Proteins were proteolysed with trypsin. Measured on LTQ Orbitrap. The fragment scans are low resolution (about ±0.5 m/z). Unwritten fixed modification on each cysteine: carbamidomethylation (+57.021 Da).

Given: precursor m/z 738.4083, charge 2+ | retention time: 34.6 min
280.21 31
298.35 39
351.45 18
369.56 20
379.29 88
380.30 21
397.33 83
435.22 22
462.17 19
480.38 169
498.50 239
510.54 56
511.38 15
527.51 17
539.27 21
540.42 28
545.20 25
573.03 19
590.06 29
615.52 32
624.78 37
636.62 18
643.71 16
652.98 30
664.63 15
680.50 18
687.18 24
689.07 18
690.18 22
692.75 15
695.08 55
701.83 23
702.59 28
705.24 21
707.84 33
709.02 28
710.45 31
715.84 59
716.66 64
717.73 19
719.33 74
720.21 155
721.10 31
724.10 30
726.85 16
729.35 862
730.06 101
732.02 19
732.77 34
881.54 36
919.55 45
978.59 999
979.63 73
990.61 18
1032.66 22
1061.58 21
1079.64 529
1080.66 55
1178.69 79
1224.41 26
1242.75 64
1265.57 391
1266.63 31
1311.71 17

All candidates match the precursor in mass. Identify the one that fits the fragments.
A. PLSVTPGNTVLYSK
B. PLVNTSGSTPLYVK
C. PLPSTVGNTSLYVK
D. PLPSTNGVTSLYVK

PLSVTPGNTVLYSK (A). Matched b and y ions by option: 14 for A, 3 for B, 4 for C and 3 for D.

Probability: 0.99
Labelled peaks: y6 (710.45), y8 (881.54), y9 (978.59), y10 (1079.64), y11 (1178.69), y11^2 (590.06), y12 (1265.57), b3 (298.35), b5 (498.50), b12 (1242.75), b3-18 (280.21), b5-18 (480.38), b4-18 or y3-18 (379.29), b4 or y3 (397.33), prec-18^2 (729.35), y9+i (979.63), y10+i (1080.66), y12+i (1266.63)